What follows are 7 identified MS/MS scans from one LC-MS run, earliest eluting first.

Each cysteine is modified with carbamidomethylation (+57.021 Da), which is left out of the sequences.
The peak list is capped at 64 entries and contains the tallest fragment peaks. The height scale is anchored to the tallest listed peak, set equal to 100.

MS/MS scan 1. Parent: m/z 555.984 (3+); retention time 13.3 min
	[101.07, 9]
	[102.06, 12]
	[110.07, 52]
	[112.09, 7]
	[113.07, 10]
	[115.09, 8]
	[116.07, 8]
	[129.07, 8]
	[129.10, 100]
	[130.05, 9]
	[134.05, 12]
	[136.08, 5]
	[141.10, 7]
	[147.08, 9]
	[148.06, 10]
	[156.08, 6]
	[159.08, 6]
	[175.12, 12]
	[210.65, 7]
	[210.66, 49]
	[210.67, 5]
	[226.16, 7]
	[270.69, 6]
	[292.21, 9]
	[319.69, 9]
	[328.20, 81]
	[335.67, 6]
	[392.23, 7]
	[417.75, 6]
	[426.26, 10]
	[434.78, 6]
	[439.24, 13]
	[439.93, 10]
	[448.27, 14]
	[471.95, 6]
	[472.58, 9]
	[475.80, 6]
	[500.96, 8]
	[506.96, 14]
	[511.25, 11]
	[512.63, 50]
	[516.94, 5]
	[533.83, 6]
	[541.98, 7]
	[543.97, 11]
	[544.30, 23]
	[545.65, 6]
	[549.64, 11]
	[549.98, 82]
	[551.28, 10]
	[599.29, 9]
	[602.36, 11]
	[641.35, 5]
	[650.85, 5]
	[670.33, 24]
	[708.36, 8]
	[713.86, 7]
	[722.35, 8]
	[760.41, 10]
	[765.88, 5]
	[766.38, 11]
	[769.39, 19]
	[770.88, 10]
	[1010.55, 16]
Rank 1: KVRRDQLVAHRASE picked at isotope +1
Certainty: near certain, 99%
Chemical formula: C69H121N27O21
Monoisotopic mass: 1663.9230 Da
Backbone bonds with an ion: 8 of 13
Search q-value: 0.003
Precursor neutral mass: 1664.930 Da (M+1 peak)
Peak labels:
101.07 imm. Q
102.06 imm. E
110.07 imm. H
112.09 imm. R-NH3
130.05 y1-H2O
148.06 y1
270.69 b4++
319.69 b5-NH3++
328.20 b5++
335.67 y6++
392.23 b6++
533.83 b9++
549.64 precursor-H2O+++
549.98 precursor-NH3+++
599.29 y5
602.36 b10++
670.33 y6
760.41 y13-NH3++
769.39 y7
1010.55 y9

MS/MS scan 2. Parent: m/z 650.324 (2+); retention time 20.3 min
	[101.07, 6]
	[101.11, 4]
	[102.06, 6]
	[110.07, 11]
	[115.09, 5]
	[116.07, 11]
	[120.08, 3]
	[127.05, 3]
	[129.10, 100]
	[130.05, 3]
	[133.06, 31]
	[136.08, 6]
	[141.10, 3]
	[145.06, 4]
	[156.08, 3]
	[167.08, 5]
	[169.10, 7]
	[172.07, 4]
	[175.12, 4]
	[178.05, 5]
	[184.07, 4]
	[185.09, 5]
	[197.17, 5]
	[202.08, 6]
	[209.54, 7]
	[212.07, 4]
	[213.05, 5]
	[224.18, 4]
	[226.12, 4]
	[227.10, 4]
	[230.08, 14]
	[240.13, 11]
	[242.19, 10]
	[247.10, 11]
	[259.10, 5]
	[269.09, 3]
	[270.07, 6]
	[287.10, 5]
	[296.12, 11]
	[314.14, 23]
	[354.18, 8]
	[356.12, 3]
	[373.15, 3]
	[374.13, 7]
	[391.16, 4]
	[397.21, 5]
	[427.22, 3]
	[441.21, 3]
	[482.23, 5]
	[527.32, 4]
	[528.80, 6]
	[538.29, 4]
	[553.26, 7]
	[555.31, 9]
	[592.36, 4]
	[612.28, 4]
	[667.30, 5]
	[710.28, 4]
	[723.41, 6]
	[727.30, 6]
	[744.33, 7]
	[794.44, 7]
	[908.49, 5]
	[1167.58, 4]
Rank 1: KLPSEPAANSGNN picked at isotope +1
Certainty: near certain, 99%
Chemical formula: C53H87N17O21
Monoisotopic mass: 1297.6262 Da
Backbone bonds with an ion: 7 of 12
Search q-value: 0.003
Precursor neutral mass: 1298.633 Da (M+1 peak)
Peak labels:
101.11 a1
102.06 imm. E
133.06 y1
224.18 b2-H2O
230.08 y2-NH3
240.13 PAA internal
242.19 b2
247.10 y2
259.10 NSG internal
287.10 y3-NH3
296.12 PSE-H2O internal
314.14 PSE internal
354.18 PAAN internal
373.15 y4-H2O
374.13 y4-NH3
391.16 y4
427.22 LPSE internal
441.21 PAANS internal
482.23 PSEPA internal
527.32 a5
538.29 b5-NH3
553.26 PSEPAA internal
555.31 b5
723.41 b7
727.30 y8-NH3
744.33 y8
794.44 b8
908.49 b9

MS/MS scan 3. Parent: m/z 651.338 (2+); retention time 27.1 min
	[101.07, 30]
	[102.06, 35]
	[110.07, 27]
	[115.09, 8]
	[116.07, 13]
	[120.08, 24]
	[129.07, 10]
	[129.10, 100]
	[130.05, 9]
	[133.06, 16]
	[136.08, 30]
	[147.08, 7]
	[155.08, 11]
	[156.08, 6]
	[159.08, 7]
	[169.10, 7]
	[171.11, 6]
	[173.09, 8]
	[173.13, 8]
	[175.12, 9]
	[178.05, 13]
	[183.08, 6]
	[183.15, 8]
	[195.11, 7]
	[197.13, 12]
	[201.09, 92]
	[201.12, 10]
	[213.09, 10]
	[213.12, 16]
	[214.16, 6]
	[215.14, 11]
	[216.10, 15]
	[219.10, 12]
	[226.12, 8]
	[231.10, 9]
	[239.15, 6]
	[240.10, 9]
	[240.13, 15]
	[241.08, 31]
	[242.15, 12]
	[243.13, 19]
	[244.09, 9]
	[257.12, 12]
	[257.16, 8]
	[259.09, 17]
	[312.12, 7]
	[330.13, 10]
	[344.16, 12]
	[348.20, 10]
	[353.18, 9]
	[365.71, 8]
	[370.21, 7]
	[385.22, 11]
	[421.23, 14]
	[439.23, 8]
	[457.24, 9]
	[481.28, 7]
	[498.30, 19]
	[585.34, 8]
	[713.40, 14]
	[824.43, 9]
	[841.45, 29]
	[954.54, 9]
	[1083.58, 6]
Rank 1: KQQLSQQLEEA
Certainty: near certain, 99%
Chemical formula: C54H92N16O21
Monoisotopic mass: 1300.6623 Da
Backbone bonds with an ion: 8 of 10
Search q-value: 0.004
Precursor neutral mass: 1300.661 Da
Peptide ends: one end was not made by the enzyme
Peak labels:
101.07 imm. Q
102.06 imm. E
201.09 y2-H2O
219.10 y2
239.15 b2-H2O
240.13 b2-NH3
257.16 b2
330.13 y3-H2O
344.16 SQQ internal
348.20 b6-H2O++
370.21 QQL internal
385.22 b3
421.23 b7++
457.24 QQLS internal
481.28 b4-NH3
498.30 b4
585.34 b5
713.40 b6
824.43 b7-NH3
841.45 b7
954.54 b8
1083.58 b9

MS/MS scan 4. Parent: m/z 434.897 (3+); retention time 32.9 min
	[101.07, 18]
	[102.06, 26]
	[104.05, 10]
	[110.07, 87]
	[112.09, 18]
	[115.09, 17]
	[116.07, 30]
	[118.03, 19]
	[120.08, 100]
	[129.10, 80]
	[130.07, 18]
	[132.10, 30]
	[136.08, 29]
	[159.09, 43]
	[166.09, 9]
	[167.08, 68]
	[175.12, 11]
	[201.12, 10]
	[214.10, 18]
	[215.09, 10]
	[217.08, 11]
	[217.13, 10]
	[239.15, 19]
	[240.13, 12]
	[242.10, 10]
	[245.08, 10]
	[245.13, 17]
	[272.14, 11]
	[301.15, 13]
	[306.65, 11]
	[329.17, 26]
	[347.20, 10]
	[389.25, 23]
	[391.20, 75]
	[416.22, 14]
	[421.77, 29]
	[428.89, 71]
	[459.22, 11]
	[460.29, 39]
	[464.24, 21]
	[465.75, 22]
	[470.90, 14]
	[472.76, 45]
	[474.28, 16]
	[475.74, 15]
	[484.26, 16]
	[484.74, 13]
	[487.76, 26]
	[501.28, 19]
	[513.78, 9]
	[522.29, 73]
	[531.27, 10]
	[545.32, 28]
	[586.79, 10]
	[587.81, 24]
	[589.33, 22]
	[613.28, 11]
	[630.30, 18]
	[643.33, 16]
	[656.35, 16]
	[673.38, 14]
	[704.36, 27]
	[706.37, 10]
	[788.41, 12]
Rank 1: QMVRDQARWL
Certainty: near certain, 99%
Chemical formula: C56H91N19O15S
Monoisotopic mass: 1301.6663 Da
Backbone bonds with an ion: 8 of 9
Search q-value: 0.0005
Precursor neutral mass: 1301.669 Da
Peptide ends: one end was not made by the enzyme
Peak labels:
101.07 a1
104.05 imm. M
112.09 imm. R-NH3
132.10 y1
159.09 imm. W
242.10 b2-H2O
306.65 b5-H2O++
428.89 precursor-H2O+++
464.24 y7-NH3++
472.76 y7++
474.28 y3
484.74 b8-NH3++
513.78 y8-NH3++
522.29 y8++
545.32 y4
587.81 y9++
613.28 b5-NH3
630.30 b5
656.35 y5-NH3
673.38 y5
788.41 y6

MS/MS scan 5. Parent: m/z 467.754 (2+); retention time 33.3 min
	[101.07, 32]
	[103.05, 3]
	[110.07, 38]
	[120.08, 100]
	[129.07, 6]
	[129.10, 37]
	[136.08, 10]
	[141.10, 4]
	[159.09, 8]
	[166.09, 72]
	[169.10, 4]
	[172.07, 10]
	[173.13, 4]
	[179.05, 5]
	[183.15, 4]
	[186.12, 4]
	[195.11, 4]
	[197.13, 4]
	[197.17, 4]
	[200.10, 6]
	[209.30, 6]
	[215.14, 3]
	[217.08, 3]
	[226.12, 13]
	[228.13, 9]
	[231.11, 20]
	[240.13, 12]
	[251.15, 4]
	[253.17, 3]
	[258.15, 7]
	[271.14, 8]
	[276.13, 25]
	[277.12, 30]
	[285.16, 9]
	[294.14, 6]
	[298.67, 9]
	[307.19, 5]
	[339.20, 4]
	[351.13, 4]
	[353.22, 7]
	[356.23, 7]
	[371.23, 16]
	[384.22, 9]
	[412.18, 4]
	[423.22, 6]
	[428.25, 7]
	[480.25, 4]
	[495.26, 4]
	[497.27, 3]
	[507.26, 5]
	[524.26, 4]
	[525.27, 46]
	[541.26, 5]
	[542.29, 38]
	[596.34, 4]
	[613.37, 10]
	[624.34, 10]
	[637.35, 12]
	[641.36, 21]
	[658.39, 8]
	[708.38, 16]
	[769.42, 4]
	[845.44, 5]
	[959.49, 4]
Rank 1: KEIGNVQF
Certainty: near certain, 99%
Chemical formula: C42H67N11O13
Monoisotopic mass: 933.4920 Da
Backbone bonds with an ion: 6 of 7
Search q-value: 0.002
Precursor neutral mass: 933.493 Da
Peptide ends: one end was not made by the enzyme
Peak labels:
101.07 imm. Q
120.08 imm. F
166.09 y1
172.07 GN internal
228.13 VQ internal
240.13 b2-H2O
258.15 b2
271.14 GNV internal
276.13 y2-H2O
277.12 y2-NH3
285.16 IGN internal
294.14 y2
353.22 b3-H2O
371.23 b3
384.22 IGNV internal
428.25 b4
507.26 y4
525.27 b5-NH3
542.29 b5
613.37 a6
624.34 b6-NH3
641.36 b6
769.42 b7

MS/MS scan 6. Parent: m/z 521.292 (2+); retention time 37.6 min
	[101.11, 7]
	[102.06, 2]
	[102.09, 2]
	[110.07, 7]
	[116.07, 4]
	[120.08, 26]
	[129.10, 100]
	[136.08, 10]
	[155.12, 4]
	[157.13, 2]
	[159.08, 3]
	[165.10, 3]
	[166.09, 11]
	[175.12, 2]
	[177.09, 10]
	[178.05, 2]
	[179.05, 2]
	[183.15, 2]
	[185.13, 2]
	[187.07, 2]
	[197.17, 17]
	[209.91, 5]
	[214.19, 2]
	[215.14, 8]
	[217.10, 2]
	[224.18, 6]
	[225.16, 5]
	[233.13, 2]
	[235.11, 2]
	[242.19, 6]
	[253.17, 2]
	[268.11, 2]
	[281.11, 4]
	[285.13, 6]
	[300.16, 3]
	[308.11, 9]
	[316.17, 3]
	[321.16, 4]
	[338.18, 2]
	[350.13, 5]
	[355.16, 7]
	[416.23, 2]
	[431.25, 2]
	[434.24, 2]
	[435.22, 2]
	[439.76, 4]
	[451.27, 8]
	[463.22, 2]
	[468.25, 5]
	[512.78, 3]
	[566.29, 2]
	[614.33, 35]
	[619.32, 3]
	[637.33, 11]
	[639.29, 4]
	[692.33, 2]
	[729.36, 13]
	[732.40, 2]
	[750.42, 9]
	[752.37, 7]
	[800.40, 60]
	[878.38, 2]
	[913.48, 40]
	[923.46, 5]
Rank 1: KLADYLRY
Certainty: near certain, 99%
Chemical formula: C49H76N12O13
Monoisotopic mass: 1040.5655 Da
Backbone bonds with an ion: 6 of 7
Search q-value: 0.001
Precursor neutral mass: 1040.569 Da
Peptide ends: one end was not made by the enzyme
Peak labels:
101.11 a1
136.08 imm. Y
214.19 a2
224.18 b2-H2O
225.16 b2-NH3
242.19 b2
300.16 LAD internal
321.16 y2-NH3
338.18 y2
350.13 ADY internal
434.24 y3-NH3
451.27 y3
463.22 LADY internal
512.78 precursor-NH3++
614.33 y4
729.36 y5
800.40 y6
913.48 y7

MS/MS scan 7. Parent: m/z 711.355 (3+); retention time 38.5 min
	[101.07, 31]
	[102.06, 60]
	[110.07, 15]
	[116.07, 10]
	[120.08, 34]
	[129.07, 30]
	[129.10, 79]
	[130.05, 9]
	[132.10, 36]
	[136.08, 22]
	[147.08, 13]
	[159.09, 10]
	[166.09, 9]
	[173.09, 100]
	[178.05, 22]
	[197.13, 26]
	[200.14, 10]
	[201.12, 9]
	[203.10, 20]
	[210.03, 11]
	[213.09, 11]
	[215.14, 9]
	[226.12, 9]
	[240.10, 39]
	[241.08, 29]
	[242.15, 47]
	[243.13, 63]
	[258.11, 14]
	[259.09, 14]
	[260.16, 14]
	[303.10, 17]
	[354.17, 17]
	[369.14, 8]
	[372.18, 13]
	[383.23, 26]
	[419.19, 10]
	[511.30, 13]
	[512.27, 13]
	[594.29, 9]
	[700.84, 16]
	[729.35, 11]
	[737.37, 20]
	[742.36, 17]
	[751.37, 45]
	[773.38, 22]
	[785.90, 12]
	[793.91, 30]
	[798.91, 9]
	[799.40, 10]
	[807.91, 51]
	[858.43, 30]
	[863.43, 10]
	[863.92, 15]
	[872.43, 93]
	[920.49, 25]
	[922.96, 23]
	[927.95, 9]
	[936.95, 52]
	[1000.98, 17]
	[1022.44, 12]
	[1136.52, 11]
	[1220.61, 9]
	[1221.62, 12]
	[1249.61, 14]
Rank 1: ETRSIADEERVNTLEEQL
Certainty: very likely, 90%
Chemical formula: C87H146N26O36
Monoisotopic mass: 2131.0393 Da
Backbone bonds with an ion: 8 of 17
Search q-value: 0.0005
Precursor neutral mass: 2131.043 Da
Peptide ends: one end was not made by the enzyme
Peak labels:
101.07 imm. Q
102.06 a1
132.10 y1
203.10 a2
213.09 b2-H2O
242.15 y2-H2O
243.13 y2-NH3
260.16 y2
372.18 y3-NH3
594.29 b10++
700.84 b12++
742.36 b13-H2O++
751.37 b13++
773.38 b7
798.91 b14-H2O++
799.40 b14-NH3++
807.91 b14++
863.43 b15-H2O++
863.92 b15-NH3++
872.43 b15++
927.95 b16-H2O++
936.95 b16++
1000.98 b17++

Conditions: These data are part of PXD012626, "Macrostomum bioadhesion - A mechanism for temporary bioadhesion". Species: Macrostomum lignano. Enzyme: Lys-N. Fragmentation was carried out by HCD, with Q Exactive as the instrument.